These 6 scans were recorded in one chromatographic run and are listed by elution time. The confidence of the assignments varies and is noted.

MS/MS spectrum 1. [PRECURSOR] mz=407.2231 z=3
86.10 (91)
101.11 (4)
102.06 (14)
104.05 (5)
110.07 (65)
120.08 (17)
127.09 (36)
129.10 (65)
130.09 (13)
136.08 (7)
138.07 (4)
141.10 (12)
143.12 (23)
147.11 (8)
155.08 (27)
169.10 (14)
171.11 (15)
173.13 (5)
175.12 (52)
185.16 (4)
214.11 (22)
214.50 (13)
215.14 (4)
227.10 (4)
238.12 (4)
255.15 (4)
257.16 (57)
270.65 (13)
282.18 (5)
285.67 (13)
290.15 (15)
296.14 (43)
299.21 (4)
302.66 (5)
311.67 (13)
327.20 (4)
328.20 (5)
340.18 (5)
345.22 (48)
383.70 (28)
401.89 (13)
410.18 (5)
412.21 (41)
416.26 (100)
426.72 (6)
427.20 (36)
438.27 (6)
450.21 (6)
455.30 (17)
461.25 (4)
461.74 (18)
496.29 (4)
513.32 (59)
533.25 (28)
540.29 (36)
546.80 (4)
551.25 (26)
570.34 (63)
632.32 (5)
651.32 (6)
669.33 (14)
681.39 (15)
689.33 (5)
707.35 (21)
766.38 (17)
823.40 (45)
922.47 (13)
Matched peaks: 175.12 (y1), 345.22 (y3), 416.26 (y4), 513.32 (y5), 257.16 (y5²⁺), 570.34 (y6), 285.67 (y6²⁺), 296.14 (b3), 450.21 (b5), 551.25 (b6), 707.35 (b8), 328.20 (y3-NH3), 496.29 (y5-NH3), 533.25 (b6-H2O), 689.33 (b8-H2O), 127.09 (int PG-CO), 141.10 (int PA-CO), 143.12 (int GI-CO), 155.08 (int PG), 169.10 (int PA), 171.11 (int GI), 86.10 (imm(L/I)), 110.07 (imm(H))
Peptide call: TGHPGTVGPAGIR (0.99)
PTMs: none
Calculated mass: 1218.6469 Da
Residues the ladder does not order: T1-H3, P4-G5, G11-I12

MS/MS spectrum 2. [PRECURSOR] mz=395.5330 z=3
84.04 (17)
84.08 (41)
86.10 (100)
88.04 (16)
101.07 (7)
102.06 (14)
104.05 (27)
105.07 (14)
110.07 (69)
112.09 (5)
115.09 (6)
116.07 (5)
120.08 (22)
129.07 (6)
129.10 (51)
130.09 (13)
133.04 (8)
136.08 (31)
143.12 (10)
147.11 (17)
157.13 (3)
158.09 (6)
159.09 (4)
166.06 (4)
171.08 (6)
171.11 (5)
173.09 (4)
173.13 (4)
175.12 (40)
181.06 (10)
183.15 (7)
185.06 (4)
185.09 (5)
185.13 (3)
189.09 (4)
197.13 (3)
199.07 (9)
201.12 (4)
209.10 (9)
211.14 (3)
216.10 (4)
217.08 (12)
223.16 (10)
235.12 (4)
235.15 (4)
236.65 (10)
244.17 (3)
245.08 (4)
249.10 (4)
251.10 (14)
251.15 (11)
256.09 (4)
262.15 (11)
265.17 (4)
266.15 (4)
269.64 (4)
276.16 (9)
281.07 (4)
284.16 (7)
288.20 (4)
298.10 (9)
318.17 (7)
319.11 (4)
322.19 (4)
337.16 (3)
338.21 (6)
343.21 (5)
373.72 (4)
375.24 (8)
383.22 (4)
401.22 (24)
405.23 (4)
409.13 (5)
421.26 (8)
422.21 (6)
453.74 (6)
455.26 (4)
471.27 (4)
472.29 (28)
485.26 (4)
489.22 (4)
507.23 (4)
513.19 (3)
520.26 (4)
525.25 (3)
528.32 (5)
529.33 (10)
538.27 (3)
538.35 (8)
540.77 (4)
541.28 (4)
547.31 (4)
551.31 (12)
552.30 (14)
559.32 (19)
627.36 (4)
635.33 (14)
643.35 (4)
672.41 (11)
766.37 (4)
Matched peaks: 175.12 (y1), 262.15 (y2), 375.24 (y3), 472.29 (y4), 236.65 (y4²⁺), 559.32 (y5), 672.41 (y6), 405.23 (y7²⁺), 216.10 (b2), 513.19 (b4), 158.09 (y1-NH3), 455.26 (y4-NH3), 540.77 (y9-NH3²⁺), 199.07 (b2-NH3), 84.04 (imm(Q-NH3)), 86.10 (imm(L/I)), 101.07 (imm(Q)), 110.07 (imm(H)), 112.09 (imm(R-NH3)), 133.04 (imm(C(cam)))
Peptide call: SQC(+57.02)HLSPISR (0.99)
PTMs: carbamidomethylation on C3
Calculated mass: 1183.5768 Da
Residues the ladder does not order: S1-Q2

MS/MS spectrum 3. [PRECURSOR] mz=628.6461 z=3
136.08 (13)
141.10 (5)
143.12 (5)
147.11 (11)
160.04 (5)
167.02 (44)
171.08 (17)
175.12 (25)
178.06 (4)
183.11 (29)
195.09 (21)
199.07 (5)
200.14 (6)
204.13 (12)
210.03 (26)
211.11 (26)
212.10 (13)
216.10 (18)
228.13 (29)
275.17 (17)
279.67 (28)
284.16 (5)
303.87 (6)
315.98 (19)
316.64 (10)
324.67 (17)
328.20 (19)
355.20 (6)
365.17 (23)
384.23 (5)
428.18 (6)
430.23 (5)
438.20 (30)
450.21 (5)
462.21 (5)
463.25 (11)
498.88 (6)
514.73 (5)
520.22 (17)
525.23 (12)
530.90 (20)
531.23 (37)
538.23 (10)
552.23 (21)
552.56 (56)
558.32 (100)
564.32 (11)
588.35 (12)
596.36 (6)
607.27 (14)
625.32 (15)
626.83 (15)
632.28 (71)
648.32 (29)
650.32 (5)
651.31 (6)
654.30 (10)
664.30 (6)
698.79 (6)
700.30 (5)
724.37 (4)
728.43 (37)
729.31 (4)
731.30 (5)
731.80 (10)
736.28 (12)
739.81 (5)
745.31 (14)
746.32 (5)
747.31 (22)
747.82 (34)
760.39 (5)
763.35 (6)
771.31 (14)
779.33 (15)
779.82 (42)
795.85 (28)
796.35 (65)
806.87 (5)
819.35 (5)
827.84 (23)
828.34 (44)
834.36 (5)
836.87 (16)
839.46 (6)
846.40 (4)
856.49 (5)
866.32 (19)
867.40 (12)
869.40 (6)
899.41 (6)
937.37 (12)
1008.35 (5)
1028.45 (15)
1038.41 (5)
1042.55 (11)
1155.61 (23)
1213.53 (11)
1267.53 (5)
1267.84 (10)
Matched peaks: 147.11 (y1), 626.83 (y11²⁺), 438.20 (b5), 632.28 (b7), 316.64 (b7²⁺), 450.21 (b10-NH3²⁺), 216.10 (a3), 136.08 (imm(Y))
Peptide call: ADGPPHGGVQYEMVSVLK (0.30)

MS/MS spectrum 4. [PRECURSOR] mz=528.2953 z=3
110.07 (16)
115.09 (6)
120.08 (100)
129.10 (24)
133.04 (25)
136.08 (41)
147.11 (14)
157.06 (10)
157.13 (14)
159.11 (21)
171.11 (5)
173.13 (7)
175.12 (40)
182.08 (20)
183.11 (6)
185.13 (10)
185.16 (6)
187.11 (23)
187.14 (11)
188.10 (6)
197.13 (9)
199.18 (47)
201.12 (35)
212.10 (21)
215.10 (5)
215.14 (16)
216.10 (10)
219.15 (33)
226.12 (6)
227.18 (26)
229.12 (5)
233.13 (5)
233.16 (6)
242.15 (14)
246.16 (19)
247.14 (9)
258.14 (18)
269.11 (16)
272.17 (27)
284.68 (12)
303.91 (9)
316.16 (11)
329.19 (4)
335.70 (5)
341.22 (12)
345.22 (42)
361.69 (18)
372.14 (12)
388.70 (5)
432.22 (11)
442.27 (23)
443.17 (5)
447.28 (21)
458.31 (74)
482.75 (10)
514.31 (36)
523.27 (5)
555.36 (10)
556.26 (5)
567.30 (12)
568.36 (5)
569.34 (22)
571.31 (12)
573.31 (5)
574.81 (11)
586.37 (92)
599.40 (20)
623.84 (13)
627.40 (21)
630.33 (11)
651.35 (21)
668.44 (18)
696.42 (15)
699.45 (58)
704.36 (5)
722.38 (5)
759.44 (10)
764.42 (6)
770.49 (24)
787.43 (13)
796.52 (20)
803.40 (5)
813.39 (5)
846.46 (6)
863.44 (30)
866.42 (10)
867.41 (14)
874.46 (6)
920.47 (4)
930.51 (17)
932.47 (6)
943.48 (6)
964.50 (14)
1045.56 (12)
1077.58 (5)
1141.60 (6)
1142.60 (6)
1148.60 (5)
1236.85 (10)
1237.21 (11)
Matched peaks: 175.12 (y1), 246.16 (y2), 345.22 (y3), 458.31 (y4), 586.37 (y5), 699.45 (y6), 770.49 (y7), 930.51 (y8), 571.31 (y10²⁺), 227.18 (b2), 341.22 (b3), 442.27 (b4), 813.39 (b7), 569.34 (y5-NH3), 866.42 (b8-H2O), 867.41 (b8-NH3), 199.18 (a2), 372.14 (int PNC(+57.02)), 443.17 (int PNC(+57.02)A), 133.04 (imm(C(cam)))
Peptide call: ILNTPNC(+57.02)ALQIVAR (0.99)
PTMs: carbamidomethylation on C7
Calculated mass: 1581.8661 Da
Residues the ladder does not order: P5-N6

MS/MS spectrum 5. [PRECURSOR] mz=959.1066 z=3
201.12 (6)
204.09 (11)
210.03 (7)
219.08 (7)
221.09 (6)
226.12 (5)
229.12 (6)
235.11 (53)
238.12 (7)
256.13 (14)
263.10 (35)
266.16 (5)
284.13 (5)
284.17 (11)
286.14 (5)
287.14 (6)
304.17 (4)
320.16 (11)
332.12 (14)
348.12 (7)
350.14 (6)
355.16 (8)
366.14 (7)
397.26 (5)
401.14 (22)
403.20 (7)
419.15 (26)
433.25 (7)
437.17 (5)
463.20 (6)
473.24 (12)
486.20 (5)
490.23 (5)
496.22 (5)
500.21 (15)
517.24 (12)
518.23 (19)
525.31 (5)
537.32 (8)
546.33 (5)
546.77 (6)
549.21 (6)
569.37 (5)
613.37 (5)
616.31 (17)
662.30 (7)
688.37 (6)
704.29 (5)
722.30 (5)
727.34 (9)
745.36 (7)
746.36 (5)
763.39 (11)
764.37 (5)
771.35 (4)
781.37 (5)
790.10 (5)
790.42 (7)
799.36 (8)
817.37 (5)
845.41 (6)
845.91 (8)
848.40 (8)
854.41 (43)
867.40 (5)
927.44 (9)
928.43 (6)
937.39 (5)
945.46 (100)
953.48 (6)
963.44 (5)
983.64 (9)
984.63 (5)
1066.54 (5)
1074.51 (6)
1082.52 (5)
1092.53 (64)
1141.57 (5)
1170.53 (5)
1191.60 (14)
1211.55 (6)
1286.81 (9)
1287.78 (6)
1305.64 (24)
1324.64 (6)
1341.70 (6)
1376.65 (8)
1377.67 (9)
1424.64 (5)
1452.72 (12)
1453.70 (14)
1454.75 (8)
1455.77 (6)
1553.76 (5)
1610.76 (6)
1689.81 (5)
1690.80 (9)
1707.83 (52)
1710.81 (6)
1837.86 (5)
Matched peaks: 284.17 (y2), 397.26 (y3), 525.31 (y4), 688.37 (y5), 848.40 (y6), 945.46 (y7), 473.24 (y7²⁺), 1092.53 (y8), 546.77 (y8²⁺), 1191.60 (y9), 1305.64 (y10), 1452.72 (y11), 1553.76 (y12), 1610.76 (y13), 1707.83 (y14), 854.41 (y14²⁺), 1170.53 (y20²⁺), 263.10 (b2), 350.14 (b3), 437.17 (b4), 722.30 (b7), 266.16 (y2-H2O), 928.43 (y7-NH3), 1689.81 (y14-H2O), 1690.80 (y14-NH3), 845.41 (y14-H2O²⁺), 845.91 (y14-NH3²⁺), 1211.55 (y21-NH3²⁺), 332.12 (b3-H2O), 419.15 (b4-H2O), 518.23 (b5-H2O), 704.29 (b7-H2O), 235.11 (a2), 201.12 (int VE-CO), 219.08 (int SM), 229.12 (int VE), 238.12 (int PGT-H2O), 256.13 (int PGT), 284.13 (int EPG), 348.12 (int SME), 403.20 (int PGTF), 517.24 (int PGTFN), 549.21 (int PC(+57.02)YQ), 616.31 (int PGTFNV), 662.30 (int PC(+57.02)YQL), 799.36 (int PC(+57.02)YQLH)
Peptide call: DFSSVEGVSMEPGTFNVFPC(+57.02)YQLHK (0.99)
PTMs: carbamidomethylation on C20
Calculated mass: 2874.2993 Da
Residues the ladder does not order: D1-F2, E6-G7, V8-E11, H24-K25

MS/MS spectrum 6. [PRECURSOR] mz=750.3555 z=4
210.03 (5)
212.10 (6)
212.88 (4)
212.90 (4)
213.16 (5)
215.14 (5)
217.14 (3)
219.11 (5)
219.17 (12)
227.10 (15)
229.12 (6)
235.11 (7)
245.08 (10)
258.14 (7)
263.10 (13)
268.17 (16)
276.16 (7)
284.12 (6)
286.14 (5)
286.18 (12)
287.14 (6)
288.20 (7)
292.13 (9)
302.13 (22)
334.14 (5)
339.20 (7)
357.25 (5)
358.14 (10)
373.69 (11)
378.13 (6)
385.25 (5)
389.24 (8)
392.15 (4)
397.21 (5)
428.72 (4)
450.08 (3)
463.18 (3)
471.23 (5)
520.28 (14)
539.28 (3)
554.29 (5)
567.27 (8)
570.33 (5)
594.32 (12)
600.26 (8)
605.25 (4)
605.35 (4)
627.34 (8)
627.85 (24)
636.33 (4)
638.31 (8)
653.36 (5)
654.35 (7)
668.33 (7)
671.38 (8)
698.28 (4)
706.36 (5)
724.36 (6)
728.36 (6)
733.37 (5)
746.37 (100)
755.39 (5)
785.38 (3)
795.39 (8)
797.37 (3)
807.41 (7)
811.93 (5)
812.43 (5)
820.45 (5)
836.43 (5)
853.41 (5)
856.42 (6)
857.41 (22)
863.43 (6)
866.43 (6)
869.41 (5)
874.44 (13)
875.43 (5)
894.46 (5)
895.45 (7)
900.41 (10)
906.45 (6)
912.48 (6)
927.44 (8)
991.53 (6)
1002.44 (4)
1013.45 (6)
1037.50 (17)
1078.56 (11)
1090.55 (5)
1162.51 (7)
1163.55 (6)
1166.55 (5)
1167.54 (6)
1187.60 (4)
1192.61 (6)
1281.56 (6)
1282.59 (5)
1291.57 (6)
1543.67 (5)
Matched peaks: 276.16 (y2), 389.24 (y3), 520.28 (y4), 746.37 (y6), 373.69 (y6²⁺), 874.44 (y7), 1037.50 (y8), 1166.55 (y9), 1281.56 (y10), 1543.67 (y12), 286.18 (b3), 385.25 (b4), 570.33 (b6), 671.38 (b7), 912.48 (b10), 258.14 (y2-H2O), 728.36 (y6-H2O), 856.42 (y7-H2O), 857.41 (y7-NH3), 428.72 (y7-H2O²⁺), 268.17 (b3-H2O), 653.36 (b7-H2O), 654.35 (b7-NH3), 894.46 (b10-H2O), 895.45 (b10-NH3), 991.53 (b11-H2O), 357.25 (a4), 286.14 (int TPS), 287.14 (int ANT), 334.14 (int AFD), 358.14 (int PEM), 378.13 (int DFD), 392.15 (int FDE), 397.21 (int PVEA), 463.18 (int EAFD)
Peptide call: VSVVANTPSGPVEAFDFDEYQPEMLEK (0.99)
PTMs: none
Calculated mass: 2997.3954 Da
Residues the ladder does not order: V1-V3, A5-N6, P8-G10, P11-F15, D16-F17, P22-E23, E26-K27

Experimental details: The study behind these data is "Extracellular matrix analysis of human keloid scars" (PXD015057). Organism of origin: Homo sapiens. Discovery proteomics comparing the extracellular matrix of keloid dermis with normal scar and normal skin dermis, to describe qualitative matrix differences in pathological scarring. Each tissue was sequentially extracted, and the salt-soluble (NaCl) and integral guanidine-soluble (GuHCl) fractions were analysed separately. The enzyme used for digestion was trypsin. The experiment used Q Exactive as its mass spectrometer.